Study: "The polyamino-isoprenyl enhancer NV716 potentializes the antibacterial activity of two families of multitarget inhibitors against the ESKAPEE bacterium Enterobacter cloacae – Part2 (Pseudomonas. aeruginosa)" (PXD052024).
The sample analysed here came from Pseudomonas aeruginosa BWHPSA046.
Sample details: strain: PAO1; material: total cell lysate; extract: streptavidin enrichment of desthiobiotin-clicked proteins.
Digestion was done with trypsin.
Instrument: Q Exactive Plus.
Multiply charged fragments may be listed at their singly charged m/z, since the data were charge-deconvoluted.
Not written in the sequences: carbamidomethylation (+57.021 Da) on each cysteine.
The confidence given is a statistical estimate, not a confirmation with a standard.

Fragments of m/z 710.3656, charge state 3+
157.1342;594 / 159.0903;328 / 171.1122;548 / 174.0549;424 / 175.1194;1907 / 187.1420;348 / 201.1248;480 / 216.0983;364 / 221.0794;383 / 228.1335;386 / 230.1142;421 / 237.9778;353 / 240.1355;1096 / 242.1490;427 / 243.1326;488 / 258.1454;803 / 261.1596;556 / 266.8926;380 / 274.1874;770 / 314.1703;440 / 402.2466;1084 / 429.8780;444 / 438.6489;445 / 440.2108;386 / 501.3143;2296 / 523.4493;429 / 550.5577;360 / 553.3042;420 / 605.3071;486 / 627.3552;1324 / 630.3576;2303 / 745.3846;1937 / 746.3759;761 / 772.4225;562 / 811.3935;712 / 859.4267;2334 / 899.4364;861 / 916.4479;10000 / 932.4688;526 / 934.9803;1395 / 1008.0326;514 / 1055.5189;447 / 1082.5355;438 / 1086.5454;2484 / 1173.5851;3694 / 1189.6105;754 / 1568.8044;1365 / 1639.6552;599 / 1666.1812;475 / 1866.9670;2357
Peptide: GSLEALQGSLSGLGNDEVQVR [0.99]
Elemental formula: C88H149N27O34 | Monoisotopic mass: 2128.0760 Da | Error: -0.5 ppm | Matched intensity: 63% | Bond coverage: 11 of 20 | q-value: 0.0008 | Protein: Translation initiation factor IF-2 (infB, Q9HV55) | Species: Pseudomonas aeruginosa | Observed mass: 2128.075 Da | Order not fixed by the main ion series: G1-L3, E4-L10, G12-L13
Fragment assignments:
171.11  int GL
175.12  y1
201.12  int SL
228.13  int VQ
240.14  b3-H2O
242.15  int LQ
243.13  int LE
258.15  b3
274.19  y2
314.17  int LEA
402.25  y3
440.21  b5-H2O
501.31  y4
630.36  y5
745.38  y6
859.43  y7
916.45  y8
1086.55  y10
1173.59  y11